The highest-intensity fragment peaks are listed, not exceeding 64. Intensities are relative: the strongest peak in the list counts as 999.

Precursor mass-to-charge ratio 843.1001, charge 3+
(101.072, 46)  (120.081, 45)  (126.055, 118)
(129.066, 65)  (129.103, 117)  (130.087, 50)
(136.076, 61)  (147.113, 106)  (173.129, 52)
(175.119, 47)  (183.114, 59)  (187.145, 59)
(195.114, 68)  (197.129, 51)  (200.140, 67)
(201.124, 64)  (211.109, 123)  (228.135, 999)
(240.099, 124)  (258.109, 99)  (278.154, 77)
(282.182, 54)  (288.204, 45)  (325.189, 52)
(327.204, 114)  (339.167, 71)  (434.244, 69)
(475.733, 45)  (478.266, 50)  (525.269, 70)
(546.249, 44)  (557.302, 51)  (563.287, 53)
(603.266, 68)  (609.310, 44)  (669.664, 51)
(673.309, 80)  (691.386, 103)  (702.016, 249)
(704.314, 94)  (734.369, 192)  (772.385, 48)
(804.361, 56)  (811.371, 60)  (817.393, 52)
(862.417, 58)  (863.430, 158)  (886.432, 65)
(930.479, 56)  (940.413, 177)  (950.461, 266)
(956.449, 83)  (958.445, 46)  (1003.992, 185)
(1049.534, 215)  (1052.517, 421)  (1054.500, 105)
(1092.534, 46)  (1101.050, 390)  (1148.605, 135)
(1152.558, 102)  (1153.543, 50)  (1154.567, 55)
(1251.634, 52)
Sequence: INVPPPSVMSDEIVVSGDKEGVMK
Estimated confidence: secure, 99%
Monoisotopic mass: 2526.2710 Da
Error: +3.0 ppm
Matched intensity: 61%
Bond coverage: 14 of 23
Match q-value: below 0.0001
From protein: K Homology domain-containing protein (DPMN_129122, A0A9D4H8G3)
Residues whose order the peaks leave open: I1-N2, P6-V8, M9-I13, G17-D18, G21-V22
Identified fragments:
ion	m/z
y1	147.113
y2	278.154
y4	434.244
y5	563.287
y6	691.386
y8	863.430
y9	950.461
y9++	475.733
y10	1049.534
y10++	525.269
y11	1148.605
y16++	862.417
y19++	1003.992
y20++	1052.517
y21++	1101.050
y21+++	734.369
b2	228.135
b3	327.204
y1-H2O	129.103
y1-NH3	130.087
y21-NH3++	1092.534
b2-NH3	211.109
a2	200.140
int(PP)	195.114
int(VP)	197.129
int(PPPSV)	478.266
int(PPPSVM)	609.310

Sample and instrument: Organism(s): Dreissena rostriformis bugensis. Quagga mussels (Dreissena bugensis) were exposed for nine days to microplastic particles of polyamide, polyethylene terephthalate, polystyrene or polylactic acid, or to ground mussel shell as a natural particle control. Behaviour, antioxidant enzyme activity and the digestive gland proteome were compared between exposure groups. The sample: material: digestive gland. The digest was prepared with trypsin. Source instrument: Q Exactive HF-X.